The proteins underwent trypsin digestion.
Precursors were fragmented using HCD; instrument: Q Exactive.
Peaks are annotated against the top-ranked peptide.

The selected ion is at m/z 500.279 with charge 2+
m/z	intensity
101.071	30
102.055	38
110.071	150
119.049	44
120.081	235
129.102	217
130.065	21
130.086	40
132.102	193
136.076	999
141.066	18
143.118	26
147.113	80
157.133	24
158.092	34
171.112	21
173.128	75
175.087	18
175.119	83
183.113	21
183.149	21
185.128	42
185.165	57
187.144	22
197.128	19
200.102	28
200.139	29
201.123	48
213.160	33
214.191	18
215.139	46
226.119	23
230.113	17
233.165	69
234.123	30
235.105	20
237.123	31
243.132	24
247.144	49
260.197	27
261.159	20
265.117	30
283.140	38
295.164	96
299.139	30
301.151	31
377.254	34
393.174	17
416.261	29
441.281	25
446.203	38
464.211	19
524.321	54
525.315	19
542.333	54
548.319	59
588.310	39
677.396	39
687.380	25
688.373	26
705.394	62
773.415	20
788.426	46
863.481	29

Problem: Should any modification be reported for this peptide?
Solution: No modification to report.

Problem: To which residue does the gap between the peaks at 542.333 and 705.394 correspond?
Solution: Spacing 163.061 -> tyrosine (Y), residue mass 163.063.

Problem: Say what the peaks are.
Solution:
- 101.07: imm. Q
- 132.10: y(1)
- 136.08: imm. Y
- 214.19: a(2)
- 283.14: internal AQT-H2O
- 295.16: y(2)
- 301.15: internal AQT
- 393.17: internal QTY
- 441.28: b(4)
- 464.21: internal AQTY
- 524.32: b(5)-H2O
- 542.33: b(5)
- 677.40: a(6)
- 687.38: b(6)-H2O
- 688.37: b(6)-NH3
- 705.39: b(6)

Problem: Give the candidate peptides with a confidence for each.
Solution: KIAQTYYL
Certainty: fairly confident

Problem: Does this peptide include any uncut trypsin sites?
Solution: 1, namely after K1.

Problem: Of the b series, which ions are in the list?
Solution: b4, b5 and b6.

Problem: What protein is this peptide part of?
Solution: Proteasome subunit alpha type-2 (Prosalpha2, P40301), residues 92 to 99.

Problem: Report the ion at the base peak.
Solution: What appears at m/z 136.076 is imm. Y, namely the immonium ion of tyrosine.